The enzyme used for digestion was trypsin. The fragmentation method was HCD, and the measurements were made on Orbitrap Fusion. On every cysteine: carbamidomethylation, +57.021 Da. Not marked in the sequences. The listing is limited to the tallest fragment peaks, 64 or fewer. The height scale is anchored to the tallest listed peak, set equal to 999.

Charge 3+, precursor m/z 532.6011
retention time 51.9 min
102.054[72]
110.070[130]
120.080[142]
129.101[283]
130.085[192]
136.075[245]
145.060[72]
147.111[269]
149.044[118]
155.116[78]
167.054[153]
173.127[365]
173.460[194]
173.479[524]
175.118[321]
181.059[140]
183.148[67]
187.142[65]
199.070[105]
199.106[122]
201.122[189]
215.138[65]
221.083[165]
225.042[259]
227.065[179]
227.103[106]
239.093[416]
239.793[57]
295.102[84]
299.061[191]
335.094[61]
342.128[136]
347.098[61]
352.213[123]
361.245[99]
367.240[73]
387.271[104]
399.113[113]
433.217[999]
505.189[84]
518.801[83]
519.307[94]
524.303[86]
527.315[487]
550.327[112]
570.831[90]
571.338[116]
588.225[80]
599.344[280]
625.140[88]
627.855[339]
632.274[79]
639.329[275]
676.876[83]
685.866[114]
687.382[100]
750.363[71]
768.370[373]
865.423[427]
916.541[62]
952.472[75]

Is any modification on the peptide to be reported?
Yes, list cyclisation to pyroglutamate on the N-terminus.

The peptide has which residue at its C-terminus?
Arginine [R].

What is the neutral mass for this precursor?
Evaluating 3 × (m/z − 1.00728) gives 1594.781 Da.

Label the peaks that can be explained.
110.07 is imm. H, 136.08 is imm. Y, 175.12 is y1, 199.07 is a2, 227.07 is b2, 367.24 is internal PIR, 387.27 is y3, 399.11 is b4, 518.80 is y8-NH3²⁺, 519.31 is y8-NH3²⁺ M+1, 527.32 is y8²⁺, 550.33 is y4, 570.83 is y9²⁺, 599.34 is y10²⁺, 627.86 is y11²⁺, 687.38 is y5

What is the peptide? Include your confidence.
(pyro)-QDDGGSPIRHYLVR
How sure: 99%

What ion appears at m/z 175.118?
That's y1 at m/z 175.118, in other words the last residue (R), charge 1+.

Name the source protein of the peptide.
Neural cell adhesion molecule 1 (NCAM1, P13591), residues 635 to 648.